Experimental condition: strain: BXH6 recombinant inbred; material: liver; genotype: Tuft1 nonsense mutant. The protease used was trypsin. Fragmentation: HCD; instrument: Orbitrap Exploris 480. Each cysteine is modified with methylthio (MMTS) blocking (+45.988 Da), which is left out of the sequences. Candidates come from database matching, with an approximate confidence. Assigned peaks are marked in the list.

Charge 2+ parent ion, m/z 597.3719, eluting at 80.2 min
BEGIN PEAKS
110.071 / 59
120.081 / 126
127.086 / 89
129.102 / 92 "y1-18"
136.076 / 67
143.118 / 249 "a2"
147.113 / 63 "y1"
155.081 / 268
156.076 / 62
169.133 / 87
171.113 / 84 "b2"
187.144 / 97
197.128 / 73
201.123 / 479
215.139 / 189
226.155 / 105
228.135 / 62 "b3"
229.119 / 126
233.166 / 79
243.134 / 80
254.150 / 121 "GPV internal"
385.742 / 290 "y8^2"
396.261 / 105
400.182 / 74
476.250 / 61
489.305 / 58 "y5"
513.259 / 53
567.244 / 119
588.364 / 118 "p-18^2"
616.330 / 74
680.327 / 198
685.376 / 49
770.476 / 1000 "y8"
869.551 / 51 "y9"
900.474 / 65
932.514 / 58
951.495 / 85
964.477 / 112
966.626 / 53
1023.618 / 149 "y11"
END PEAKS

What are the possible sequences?
GIGPVPAITGALK
Est. probability: 90%
Probably co-isolated: DIGNIISDAM[Oxidation]K, charge 2, m/z 596.80; its peaks: 229.119 b2; 400.182 b4; 567.244 y5; 680.327 y6; 964.477 y9